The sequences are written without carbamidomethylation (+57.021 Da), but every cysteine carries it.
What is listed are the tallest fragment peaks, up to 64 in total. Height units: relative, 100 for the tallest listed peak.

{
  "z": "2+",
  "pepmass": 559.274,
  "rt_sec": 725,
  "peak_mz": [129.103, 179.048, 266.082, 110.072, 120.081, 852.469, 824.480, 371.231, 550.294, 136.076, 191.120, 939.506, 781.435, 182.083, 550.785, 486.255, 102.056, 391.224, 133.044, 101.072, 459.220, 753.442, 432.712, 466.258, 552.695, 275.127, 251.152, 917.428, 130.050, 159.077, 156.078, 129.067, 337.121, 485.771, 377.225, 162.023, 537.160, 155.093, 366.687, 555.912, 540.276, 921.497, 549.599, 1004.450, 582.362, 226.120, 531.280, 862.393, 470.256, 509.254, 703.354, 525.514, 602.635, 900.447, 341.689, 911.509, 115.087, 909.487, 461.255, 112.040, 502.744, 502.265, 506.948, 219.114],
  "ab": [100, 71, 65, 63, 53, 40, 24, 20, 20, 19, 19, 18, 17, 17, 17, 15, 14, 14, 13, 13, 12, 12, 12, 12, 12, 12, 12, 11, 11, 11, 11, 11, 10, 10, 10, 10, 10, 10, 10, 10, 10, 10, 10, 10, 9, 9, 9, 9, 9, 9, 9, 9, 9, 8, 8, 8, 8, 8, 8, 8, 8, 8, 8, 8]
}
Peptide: ISHRSTVASC (0.99)
Monoisotopic mass: 1116.5346 Da | Protein's organism: Homo sapiens | Peptide ends: one end was not made by the enzyme
Fragment ions:
Imm-H: 110.072
Imm-C(cam): 133.044
y1: 179.048
y2: 266.082
y3: 337.121
b6^2+: 341.689
b7^2+: 391.224
y8^2+: 459.220
b9-H2O^2+: 461.255
b9^2+: 470.256
a7: 753.442
b7: 781.435
a8: 824.480
b8: 852.469
a9: 911.509
y8: 917.428
b9-H2O: 921.497
b9: 939.506
y9: 1004.450

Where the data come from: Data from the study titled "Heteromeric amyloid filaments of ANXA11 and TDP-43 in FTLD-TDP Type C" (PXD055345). Derived from Homo sapiens. Protease used: chymotrypsin. Acquisition details: instrument Q Exactive Plus, fragmentation HCD.